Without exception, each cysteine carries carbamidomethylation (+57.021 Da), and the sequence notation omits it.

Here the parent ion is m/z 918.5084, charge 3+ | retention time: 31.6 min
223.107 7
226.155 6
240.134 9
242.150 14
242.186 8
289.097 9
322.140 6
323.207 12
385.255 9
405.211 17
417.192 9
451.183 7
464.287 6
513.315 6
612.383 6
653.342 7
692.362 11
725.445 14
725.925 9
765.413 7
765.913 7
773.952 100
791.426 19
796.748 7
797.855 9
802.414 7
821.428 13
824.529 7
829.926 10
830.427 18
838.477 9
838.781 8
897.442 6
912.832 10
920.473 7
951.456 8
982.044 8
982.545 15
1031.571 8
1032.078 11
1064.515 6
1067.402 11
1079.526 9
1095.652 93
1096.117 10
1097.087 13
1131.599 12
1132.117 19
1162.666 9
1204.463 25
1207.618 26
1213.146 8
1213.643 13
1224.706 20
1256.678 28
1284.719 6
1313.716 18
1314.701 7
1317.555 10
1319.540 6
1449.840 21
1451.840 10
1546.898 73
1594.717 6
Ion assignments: 226.155: int. KP | 242.186: b2 | 289.097: int. CQ | 322.140: int. SYA | 323.207: int. KPP | 385.255: y3 | 417.192: int. CQK | 451.183: int. SYAE | 513.315: y4 | 612.383: y5 | 692.362: b6 | 765.413: b13++ | 765.913: b13++ iso1 | 773.952: y14++ | 791.426: b7 | 821.428: b14-NH3++ | 824.529: y7 | 829.926: b14++ | 830.427: b14++ iso1 | 912.832: p-NH3+++ | 951.456: b8 | 982.044: y17++ | 982.545: y17++ iso1 | 1031.571: y18++ | 1032.078: y18++ iso1 | 1079.526: b9 | 1095.652: y10 | 1096.117: y19++ | 1131.599: y20++ | 1207.618: b10 | 1213.146: y21++ | 1213.643: y21++ iso1 | 1224.706: y11 | 1256.678: y22++ | 1449.840: y13 | 1546.898: y14
Top hit: KLSYAEVCQKPPKEPSSVLVQPLR (firm)
Mods: only the fixed ones; Elemental formula: C123H205N33O36S; Monoisotopic mass: 2752.4946 Da; Precursor mass error: +3.2 ppm; Intensity explained: 70%; Cleavages seen: 16 of 23; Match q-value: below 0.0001; Taxon: Homo sapiens; Order taken from the database: K1-L2, P12-K13, P15-S17, V18-L19, P22-R24

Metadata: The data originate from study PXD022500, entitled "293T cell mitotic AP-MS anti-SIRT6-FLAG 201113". The sample was prepared from Homo sapiens. Experimental condition: strain: HEK293T; material: cells; treatment: paclitaxel (mitotic arrest); time: mitosis; medium: DMEM with 10% fetal bovine serum; extract: anti-FLAG immunoprecipitation, in-gel digest. Enzyme: trypsin. Instrument = Q Exactive HF; fragmentation = HCD.